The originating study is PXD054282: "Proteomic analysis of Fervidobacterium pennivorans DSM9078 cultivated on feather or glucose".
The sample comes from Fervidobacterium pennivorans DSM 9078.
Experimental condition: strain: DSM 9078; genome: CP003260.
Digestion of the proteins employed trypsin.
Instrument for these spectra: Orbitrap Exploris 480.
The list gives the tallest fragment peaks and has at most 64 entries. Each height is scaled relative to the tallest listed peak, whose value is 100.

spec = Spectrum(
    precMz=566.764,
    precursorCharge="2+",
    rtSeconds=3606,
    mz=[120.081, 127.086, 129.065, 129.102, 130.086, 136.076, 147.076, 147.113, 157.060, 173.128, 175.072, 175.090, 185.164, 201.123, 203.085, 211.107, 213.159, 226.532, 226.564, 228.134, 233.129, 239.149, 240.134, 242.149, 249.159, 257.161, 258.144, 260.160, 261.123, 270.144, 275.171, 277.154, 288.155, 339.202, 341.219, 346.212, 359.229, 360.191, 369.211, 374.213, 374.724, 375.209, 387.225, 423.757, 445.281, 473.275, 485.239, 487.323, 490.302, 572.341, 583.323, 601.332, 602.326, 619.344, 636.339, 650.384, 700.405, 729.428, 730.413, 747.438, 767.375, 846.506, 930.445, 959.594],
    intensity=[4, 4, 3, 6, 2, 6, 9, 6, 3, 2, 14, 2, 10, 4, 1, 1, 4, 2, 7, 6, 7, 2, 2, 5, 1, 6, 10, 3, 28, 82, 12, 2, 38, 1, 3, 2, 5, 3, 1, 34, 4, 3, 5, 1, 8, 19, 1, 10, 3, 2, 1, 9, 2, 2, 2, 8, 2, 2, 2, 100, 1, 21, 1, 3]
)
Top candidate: AMYMASLSMK (strong)
Mods: none
Chemical formula: C48H81N11O14S3
Monoisotopic mass: 1131.5127 Da
Intensity explained: 5%
Backbone bonds with an ion: 4 of 9
Protein match: Carbohydrate ABC transporter substrate-binding protein, CUT1 family (Ferpe_1016, H9UC82)
Location: 350-359
Neutral mass: 1131.513 Da
Residues whose order the peaks leave open: A1-M2, A5-M9
Fragment assignments: 147.11 is y1, 136.08 is imm(Y), 129.10 is y1-18, 175.09 is a2, 130.09 is y1-17, 636.34 is y6, 767.38 is y7, 930.45 is y8, 203.09 is b2